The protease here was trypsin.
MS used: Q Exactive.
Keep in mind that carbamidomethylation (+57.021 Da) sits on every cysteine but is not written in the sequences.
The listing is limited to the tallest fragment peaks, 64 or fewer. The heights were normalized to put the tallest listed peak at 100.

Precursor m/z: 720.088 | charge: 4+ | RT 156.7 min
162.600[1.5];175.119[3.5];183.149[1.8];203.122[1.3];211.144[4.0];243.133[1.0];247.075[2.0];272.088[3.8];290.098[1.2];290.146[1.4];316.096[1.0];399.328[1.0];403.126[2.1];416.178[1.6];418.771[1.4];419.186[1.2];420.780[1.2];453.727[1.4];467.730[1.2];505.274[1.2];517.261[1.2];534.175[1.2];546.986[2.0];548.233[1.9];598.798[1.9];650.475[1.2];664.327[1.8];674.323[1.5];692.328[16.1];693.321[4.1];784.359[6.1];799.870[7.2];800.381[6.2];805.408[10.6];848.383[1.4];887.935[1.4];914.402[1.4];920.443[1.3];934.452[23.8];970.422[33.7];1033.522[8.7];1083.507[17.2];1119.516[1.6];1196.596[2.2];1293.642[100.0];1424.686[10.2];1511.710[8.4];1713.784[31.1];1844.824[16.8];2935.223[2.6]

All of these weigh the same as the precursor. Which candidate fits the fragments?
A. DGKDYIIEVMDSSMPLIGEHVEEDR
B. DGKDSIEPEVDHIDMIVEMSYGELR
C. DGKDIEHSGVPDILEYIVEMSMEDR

Final answer: A, DGKDYIIEVMDSSMPLIGEHVEEDR.

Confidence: 0.99
Peak annotations:
- y1, 175.119
- internal PL-CO, 183.149
- internal PL, 211.144
- internal IE, 243.133
- internal MD, 247.075
- internal DSS-H2O, 272.088
- internal DSS, 290.098
- y2, 290.146
- b4, 416.178
- y3, 419.186
- b8²⁺, 467.730
- b9²⁺, 517.261
- y4, 548.233
- y10²⁺, 598.798
- a6, 664.327
- b6, 692.328
- y6, 784.359
- y14²⁺, 799.870
- b7, 805.408
- y15-H2O²⁺, 848.383
- y16-NH3²⁺, 914.402
- b8, 934.452
- y8, 970.422
- b9, 1033.522
- y9, 1083.507
- y10, 1196.596
- y11, 1293.642
- y12, 1424.686
- y13, 1511.710
- y15, 1713.784
- y16, 1844.824